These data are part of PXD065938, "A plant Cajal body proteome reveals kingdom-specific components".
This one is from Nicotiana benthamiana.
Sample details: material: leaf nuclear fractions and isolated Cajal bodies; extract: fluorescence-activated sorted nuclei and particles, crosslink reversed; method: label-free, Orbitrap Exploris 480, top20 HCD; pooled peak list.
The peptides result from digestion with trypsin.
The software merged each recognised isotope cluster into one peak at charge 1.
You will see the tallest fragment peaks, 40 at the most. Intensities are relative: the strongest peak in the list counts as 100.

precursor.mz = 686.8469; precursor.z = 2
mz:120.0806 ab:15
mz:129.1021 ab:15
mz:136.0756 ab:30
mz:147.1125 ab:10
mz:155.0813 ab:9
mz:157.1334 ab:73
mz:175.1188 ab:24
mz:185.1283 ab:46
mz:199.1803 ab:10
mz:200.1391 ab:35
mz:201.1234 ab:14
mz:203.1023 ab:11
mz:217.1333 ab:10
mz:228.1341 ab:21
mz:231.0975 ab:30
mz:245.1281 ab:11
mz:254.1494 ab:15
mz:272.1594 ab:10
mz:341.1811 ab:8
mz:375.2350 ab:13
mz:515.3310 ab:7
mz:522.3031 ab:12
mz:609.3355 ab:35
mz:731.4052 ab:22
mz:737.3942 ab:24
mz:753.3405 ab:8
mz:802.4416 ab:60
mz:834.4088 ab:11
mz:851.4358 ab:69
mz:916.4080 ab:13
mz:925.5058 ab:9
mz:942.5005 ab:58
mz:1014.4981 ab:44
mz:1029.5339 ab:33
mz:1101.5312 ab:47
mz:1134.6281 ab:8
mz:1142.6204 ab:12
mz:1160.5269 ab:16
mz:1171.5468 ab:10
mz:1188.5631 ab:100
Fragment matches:
175.1188 → y1+ +R
375.2350 → y3+ +SL
522.3031 → y4+ +F
609.3355 → y5+ +S
737.3942 → y6+ +Q
851.4358 → y7+ +N
1014.4981 → y8+ +Y
1101.5312 → y9+ +S
1188.5631 → y10+ +S
185.1283 → b2+ +AL
272.1594 → b3+ +S
834.4088 → y7-NH3+
1171.5468 → y10-NH3+
254.1494 → b3-H2O+
341.1811 → b4-H2O+
157.1334 → a2+
201.1234 → LS internal
120.0806 → imm(F)
136.0756 → imm(Y)
Assignment: ALSSYNQSFSLR
Confidence: 0.99
Modifications: none; Formula: C60H93N17O20; Calculated mass: 1371.6783 Da; Error: +0.7 ppm; Intensity explained: 59%; Precursor neutral mass: 1371.679 Da; Order not shown by the fragments: A1-L2, S10-L11